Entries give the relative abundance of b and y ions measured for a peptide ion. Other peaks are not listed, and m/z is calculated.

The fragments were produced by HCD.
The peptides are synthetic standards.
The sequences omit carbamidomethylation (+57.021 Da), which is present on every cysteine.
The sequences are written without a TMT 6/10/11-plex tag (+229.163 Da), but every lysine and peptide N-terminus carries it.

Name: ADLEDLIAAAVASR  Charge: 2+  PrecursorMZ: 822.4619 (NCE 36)
(175.1190 32) [y1]
(262.1510 7) [y2]
(301.2073 32) [b1]
(333.1881 11) [y3]
(416.2343 100) [b2]
(432.2565 6) [y4]
(503.2936 8) [y5]
(529.3184 19) [b3]
(574.3307 15) [y6]
(645.3679 22) [y7]
(658.3609 27) [b4]
(758.4519 20) [y8]
(773.3879 99) [b5]
(871.5359 84) [y9]
(886.4719 62) [b6]
(986.5629 33) [y10]
(999.5560 31) [b7]
(1070.5931 24) [b8]
(1115.6055 19) [y11]
(1141.6302 18) [b9]
(1212.6674 21) [b10]
(1228.6896 49) [y12]
(1311.7357 6) [b11]
(1343.7166 23) [y13]
(1469.8049 7) [b13]

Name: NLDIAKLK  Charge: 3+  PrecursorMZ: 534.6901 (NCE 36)
(344.2131 24) [b1]
(376.2757 29) [y1]
(423.8125 11) [y3 2+]
(457.2972 11) [b2]
(459.3311 16) [y4 2+]
(489.3598 18) [y2]
(515.8730 100) [y5 2+]
(557.3552 18) [b6 2+]
(572.3242 71) [b3]
(573.3865 13) [y6 2+]
(613.8973 13) [b7 2+]
(629.9286 26) [y7 2+]
(685.4082 8) [b4]
(756.4453 8) [b5]
(846.6177 3) [y3]
(917.6548 5) [y4]

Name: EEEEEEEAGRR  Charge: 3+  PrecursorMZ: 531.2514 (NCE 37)
(166.1137 3) [y2 2+]
(175.1190 71) [y1]
(194.6244 5) [y3 2+]
(230.1430 75) [y4 2+]
(294.6642 61) [y5 2+]
(331.2201 9) [y2]
(359.1855 62) [y6 2+]
(388.2415 10) [y3]
(423.7068 44) [y7 2+]
(459.2786 19) [y4]
(488.2554 51) [b2]
(552.7495 15) [y9 2+]
(588.3212 15) [y5]
(617.2980 96) [b3]
(709.3177 52) [b10 2+]
(746.3406 100) [b4]
(846.4064 5) [y7]
(875.3832 78) [b5]
(1004.4258 48) [b6]
(1133.4684 18) [b7]
(1261.5270 4) [b9]

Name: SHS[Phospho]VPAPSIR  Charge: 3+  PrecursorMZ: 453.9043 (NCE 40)
(175.1190 41) [y1]
(227.6342 25) [b2 2+]
(236.6475 15) [y4 2+]
(288.2030 7) [y2]
(311.1334 12) [b3 2+]
(317.2022 21) [b1]
(320.6925 5) [y6 2+]
(360.6676 1) [b4 2+]
(375.2350 10) [y3]
(454.2611 30) [b2]
(472.2878 100) [y4]
(543.3250 31) [y5]
(640.3777 75) [y6]
(739.4461 2) [y7]

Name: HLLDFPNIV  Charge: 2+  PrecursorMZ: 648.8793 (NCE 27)
(231.1703 6) [y2]
(354.7157 5) [b4 2+]
(367.2291 3) [b1]
(428.2499 12) [b5 2+]
(442.2660 18) [y4]
(476.7763 16) [b6 2+]
(480.3132 4) [b2]
(533.7978 100) [b7 2+]
(589.3344 3) [y5]
(590.3398 32) [b8 2+]
(593.3973 6) [b3]
(708.4242 19) [b4]
(855.4926 45) [b5]
(1066.5883 16) [b7]

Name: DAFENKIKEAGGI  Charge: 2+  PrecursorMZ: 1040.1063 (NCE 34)
(345.1971 62) [b1]
(416.2343 27) [b2]
(563.3027 32) [b3]
(582.3267 9) [b6 2+]
(637.4158 8) [y8 2+]
(692.3453 27) [b4]
(694.4373 21) [y9 2+]
(803.4824 62) [y6]
(806.3882 14) [b5]
(817.4977 54) [b8 2+]
(868.0114 100) [y12 2+]
(882.0190 88) [b9 2+]
(916.5665 23) [y7]
(917.5375 53) [b10 2+]
(946.0483 29) [b11 2+]
(974.5590 34) [b12 2+]
(1163.6461 28) [b6]
(1276.7301 17) [b7]
(1387.8673 15) [y9]
(1516.9099 8) [y10]
(1735.0154 11) [y12]